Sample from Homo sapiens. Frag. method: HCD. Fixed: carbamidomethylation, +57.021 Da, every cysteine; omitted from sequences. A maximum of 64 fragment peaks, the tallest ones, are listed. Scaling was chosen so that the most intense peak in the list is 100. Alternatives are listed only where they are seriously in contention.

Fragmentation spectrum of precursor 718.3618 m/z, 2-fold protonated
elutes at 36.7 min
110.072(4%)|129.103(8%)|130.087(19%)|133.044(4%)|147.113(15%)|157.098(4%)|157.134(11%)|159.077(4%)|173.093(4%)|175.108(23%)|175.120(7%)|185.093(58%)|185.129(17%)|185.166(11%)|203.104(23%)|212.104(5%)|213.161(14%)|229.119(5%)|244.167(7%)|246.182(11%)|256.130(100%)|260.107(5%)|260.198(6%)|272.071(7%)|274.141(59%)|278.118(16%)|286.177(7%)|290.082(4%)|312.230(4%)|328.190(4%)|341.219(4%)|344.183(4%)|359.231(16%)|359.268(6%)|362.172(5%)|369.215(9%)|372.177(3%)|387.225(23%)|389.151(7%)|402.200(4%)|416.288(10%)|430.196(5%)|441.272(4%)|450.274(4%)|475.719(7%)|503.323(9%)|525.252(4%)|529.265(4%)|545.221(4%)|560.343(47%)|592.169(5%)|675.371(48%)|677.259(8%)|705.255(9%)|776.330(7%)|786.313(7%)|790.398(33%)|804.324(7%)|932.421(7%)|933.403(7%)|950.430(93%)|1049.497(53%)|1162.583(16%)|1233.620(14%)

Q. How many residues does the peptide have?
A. It has 14 residues.

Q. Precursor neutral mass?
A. Subtract 1.00728 from the m/z and multiply the result by 2: 1434.709 Da.

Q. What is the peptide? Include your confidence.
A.
#1 TTALVCDN[+0.9840]GSGLVK (0.99)

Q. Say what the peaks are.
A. y1 (147.113), y2 (246.182), y3 (359.268), y4 (416.288), y5 (503.323), y6 (560.343), y7 (675.371), y8 (790.398), y9 (950.430), y9(2+) (475.719), y10 (1049.497), y10(2+) (525.252), y11 (1162.583), y12 (1233.620), b2 (203.104), b3 (274.141), b4 (387.225), b9 (933.403), y1-18 (129.103), y1-17 (130.087), y9-18 (932.421), b2-18 (185.093), b3-18 (256.130), b4-18 (369.215), a2 (175.108), a4 (359.231), internal AL-28 (157.134), internal TA (173.093), internal AL (185.129), internal LV-28 (185.166), internal LV (213.161), internal VC (260.107), internal TAL (286.177), immonium C(cam) (133.044)